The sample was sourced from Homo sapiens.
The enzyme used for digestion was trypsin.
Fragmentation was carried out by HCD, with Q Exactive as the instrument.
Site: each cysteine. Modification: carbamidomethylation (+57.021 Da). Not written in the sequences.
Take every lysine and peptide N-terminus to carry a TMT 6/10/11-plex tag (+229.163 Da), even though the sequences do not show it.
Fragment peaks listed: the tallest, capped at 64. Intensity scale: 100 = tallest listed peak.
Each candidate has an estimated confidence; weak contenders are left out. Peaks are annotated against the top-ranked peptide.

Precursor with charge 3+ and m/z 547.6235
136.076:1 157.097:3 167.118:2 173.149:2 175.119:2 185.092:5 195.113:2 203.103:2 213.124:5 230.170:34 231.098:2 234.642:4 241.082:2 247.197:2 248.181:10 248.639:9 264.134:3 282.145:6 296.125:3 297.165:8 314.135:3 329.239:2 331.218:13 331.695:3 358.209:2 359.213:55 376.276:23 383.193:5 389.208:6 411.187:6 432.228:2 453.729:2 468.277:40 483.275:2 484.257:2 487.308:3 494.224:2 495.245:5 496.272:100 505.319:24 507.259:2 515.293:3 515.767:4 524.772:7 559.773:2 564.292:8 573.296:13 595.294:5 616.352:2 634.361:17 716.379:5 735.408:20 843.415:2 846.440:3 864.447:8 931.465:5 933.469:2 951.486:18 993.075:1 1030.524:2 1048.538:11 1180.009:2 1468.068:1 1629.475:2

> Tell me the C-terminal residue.
Lysine, symbol K.

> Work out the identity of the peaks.
376.28: y1 +K | 505.32: y2 +E | 634.36: y3 +E | 735.41: y4 +T | 864.45: y5 +E | 951.49: y6 +S | 1048.54: y7 +P | 524.77: y7^2 | 573.30: y8^2 +P | 359.21: b1 +E | 496.27: b2 +H | 248.64: b2^2 | 297.17: b3^2 +P | 389.21: b5^2 +PS | 453.73: b6^2 +E | 487.31: y2-18 | 616.35: y3-18 | 846.44: y5-18 | 933.47: y6-18 | 1030.52: y7-18 | 515.77: y7-18^2 | 564.29: y8-18^2 | 495.25: b7-18^2 | 559.77: b8-18^2 | 331.22: a1 | 468.28: a2 | 157.10: internal PS-28 | 167.12: internal PP-28 | 185.09: internal PS | 195.11: internal PP | 203.10: internal ET-28 | 231.10: internal ET | 264.13: internal PPS-18 | 282.15: internal PPS | 296.13: internal PSE-18 | 314.14: internal PSE | 411.19: internal PPSE | 230.17: tag ion

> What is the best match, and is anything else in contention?
EHPPSETEEK
Est. probability: 99%